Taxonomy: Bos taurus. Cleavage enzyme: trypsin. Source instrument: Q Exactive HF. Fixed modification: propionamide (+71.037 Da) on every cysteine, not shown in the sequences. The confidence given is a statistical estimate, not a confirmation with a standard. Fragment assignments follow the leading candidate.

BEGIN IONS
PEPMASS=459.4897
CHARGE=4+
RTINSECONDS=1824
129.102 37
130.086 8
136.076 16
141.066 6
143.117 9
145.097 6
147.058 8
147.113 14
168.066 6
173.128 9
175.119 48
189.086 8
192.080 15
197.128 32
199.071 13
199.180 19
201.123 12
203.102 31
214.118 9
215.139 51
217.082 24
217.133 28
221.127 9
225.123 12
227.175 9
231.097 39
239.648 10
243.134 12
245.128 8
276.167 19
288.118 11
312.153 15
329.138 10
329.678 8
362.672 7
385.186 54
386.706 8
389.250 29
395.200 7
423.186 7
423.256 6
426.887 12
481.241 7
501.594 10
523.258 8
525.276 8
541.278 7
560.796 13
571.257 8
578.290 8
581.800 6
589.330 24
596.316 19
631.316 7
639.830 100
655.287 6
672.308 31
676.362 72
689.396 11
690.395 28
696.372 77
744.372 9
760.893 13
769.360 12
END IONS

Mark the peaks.
y1 175.119, y3++ 239.648, y8++ 525.276, y9++ 560.796, y10++ 596.316, y11++ 639.830, y11+++ 426.887, y12++ 696.372, y13++ 760.893, y14+++ 541.278, b3 214.118, y6-H2O++ 395.200, y11-NH3++ 631.316

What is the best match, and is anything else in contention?
GGVTEISAANKAEEFRR
Probability: 99%
Close rivals: none in contention

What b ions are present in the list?
b3.